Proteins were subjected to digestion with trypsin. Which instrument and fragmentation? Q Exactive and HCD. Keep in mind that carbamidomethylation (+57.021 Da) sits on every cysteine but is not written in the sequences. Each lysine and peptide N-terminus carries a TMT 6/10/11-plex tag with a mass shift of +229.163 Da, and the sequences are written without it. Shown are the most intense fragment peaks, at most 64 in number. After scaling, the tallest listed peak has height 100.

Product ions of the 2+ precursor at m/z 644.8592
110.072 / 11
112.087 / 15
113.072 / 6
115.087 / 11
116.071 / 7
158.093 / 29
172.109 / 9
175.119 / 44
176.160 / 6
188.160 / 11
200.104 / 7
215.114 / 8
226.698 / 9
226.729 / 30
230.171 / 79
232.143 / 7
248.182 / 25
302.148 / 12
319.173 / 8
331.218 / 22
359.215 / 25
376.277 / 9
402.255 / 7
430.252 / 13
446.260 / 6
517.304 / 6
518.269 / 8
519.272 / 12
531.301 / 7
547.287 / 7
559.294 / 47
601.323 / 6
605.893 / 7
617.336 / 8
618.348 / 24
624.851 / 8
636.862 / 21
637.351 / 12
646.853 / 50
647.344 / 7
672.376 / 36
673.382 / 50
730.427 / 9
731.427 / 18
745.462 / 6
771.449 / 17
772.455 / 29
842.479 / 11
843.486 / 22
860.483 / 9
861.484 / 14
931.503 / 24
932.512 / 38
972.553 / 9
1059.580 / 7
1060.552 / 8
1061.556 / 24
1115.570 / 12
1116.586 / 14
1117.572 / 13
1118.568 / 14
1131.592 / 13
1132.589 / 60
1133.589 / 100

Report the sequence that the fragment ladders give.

From precursor m/z 644.8592 and charge 2+, the neutral mass comes to 1287.704 Da.

With water plus a proton (19.018) as the starting point, the y ladder from the C-terminus reads:
y1 175.119: +156.101 = R
y2 232.143: +57.024 = G
y3 319.173: +87.030 = S
y5 518.269: +199.096 = perhaps A + Q (order unknown)
y6 617.336: +99.067 = V
y7 730.427: +113.091 = L/I
Remaining mass between the last y ion and MH+: 558.28 = a gap that this step does not resolve

Start at 1.007 (a proton) and follow the b series from the N-terminus:
b1 359.215: +358.208 = E with the terminal +229.16
b2 430.252: +71.037 = A
b3 559.294: +129.042 = E
b4 672.376: +113.082 = L/I
b5 771.449: +99.073 = V
b6 842.479: +71.030 = A

Across the two ladders, b 842.479 to the complement of y 319.173: 128.07 = Q

Record: peptide EAEIVAQSGR, matched; mass 1287.699 Da, calculated. The masses do not tell L from I, so that choice is not read from the ladders.

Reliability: 90%
Matched peaks: [(230.171, "intact tag"), (559.294, "b3"), (175.119, "y1"), (672.376, "b4"), (158.093, "y1-NH3"), (359.215, "b1"), (331.218, "a1"), (771.449, "b5"), (112.087, "Imm-R-NH3"), (430.252, "b2"), (302.148, "y3-NH3"), (842.479, "b6"), (730.427, "y7"), (319.173, "y3"), (215.114, "y2-NH3"), (518.269, "y5"), (617.336, "y6"), (402.255, "a2"), (531.301, "a3"), (232.143, "y2")]